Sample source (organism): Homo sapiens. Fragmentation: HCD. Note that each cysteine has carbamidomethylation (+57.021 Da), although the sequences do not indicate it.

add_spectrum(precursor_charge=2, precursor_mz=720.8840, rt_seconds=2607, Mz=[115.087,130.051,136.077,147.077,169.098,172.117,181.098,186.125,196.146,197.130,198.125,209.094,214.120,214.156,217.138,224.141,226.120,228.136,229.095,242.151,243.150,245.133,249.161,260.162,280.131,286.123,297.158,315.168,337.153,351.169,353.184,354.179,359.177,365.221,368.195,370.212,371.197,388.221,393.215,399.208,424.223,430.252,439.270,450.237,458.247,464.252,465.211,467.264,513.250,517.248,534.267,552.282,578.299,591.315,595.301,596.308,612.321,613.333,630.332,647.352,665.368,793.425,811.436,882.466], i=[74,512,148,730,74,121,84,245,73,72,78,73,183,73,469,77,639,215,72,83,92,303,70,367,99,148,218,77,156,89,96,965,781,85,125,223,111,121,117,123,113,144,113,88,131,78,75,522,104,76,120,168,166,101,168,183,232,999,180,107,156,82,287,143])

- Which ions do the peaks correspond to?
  {"613.333": "y5", "354.179": "internal-PQQ", "359.177": "b3", "147.077": "y1", "226.120": "internal-PQ", "467.264": "internal-PQQL", "130.051": "y1-NH3", "217.138": "a2", "260.162": "y2", "245.133": "b2", "811.436": "y7", "186.125": "internal-NV-CO", "612.321": "b6-H2O", "370.212": "y3-H2O", "297.158": "internal-NVT-H2O", "228.136": "internal-LN", "596.308": "y5-NH3", "214.120": "internal-NV", "630.332": "b6", "552.282": "internal-PTPQQ", "665.368": "internal-PTPQQL", "430.252": "a4", "882.466": "y8", "458.247": "b4", "388.221": "y3", "424.223": "internal-PTPQ", "371.197": "y3-NH3", "242.151": "y2-H2O", "793.425": "y7-H2O", "198.125": "internal-PQ-CO", "315.168": "internal-NVT", "169.098": "internal-AP"}

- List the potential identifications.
  MLNVTAPTPQQLQ
Confidence: 99%

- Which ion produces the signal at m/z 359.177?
  The signal at m/z 359.177 is annotated b3: the first 3 residues (MLN), charge 1+.

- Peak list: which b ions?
  b2, b3, b4 and b6.